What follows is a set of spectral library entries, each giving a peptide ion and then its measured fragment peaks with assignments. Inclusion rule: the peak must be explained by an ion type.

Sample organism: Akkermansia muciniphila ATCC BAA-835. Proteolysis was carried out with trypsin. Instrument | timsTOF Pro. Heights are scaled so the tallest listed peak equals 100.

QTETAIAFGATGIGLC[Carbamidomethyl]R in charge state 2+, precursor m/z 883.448
230.113	1	b2
335.151	2	y2
342.127	1	b3-NH3
359.156	4	b3
442.191	3	b4-H2O
443.174	6	b4-NH3
448.233	3	y3
460.203	5	b4
503.242	5	a5
505.253	13	y4
513.227	6	b5-H2O
514.213	11	b5-NH3
531.240	18	b5
618.337	4	y5
626.311	13	b6-H2O
627.297	11	b6-NH3
644.323	25	b6
653.844	1	y13^2+
675.359	9	y6
687.363	3	a7
715.358	16	b7
776.407	9	y7
844.417	6	b8-H2O
847.438	7	y8
862.425	10	b8
886.454	1	y9-H2O
904.464	29	y9
919.453	2	b9
990.489	2	b10
1051.533	21	y10
1122.571	20	y11
1235.664	3	y12
1306.680	2	y13
1765.885	100	precursor
Assignment confidence: confident

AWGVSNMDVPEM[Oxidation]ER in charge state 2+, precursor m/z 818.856
258.127	4	b2
315.145	16	b3
414.212	5	b4
580.245	18	y4
598.259	3	b6-NH3
613.293	11	y5-CH4SO
653.280	5	y11-NH3^2+
677.289	100	y5
690.297	7	y12^2+
729.303	8	b7-NH3
776.358	8	y6
809.847	4	precursor-H2O^2+
827.385	3	y7-CH4SO
891.379	35	y7
960.420	9	b9
1223.501	19	y10
1565.675	13	y13
1636.708	85	precursor
Assignment confidence: confident

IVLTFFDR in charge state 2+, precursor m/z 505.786
213.160	5	b2
326.242	2	b3
390.704	3	y6-H2O^2+
420.188	3	y3-NH3
437.212	8	y3
511.215	2	internal TFFD
584.279	21	y4
668.299	1	y5-NH3
685.328	53	y5
780.399	8	y6-H2O
798.411	100	y6
879.469	1	y7-H2O
897.479	14	y7
Assignment confidence: confident

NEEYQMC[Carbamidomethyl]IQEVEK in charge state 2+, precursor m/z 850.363
244.093	30	b2
276.160	20	y2
373.134	100	b3
518.189	25	b4-H2O
582.778	22	y9^2+
905.436	65	y7
1036.489	19	y8
1164.536	25	y9
1456.639	40	y11
Assignment confidence: confident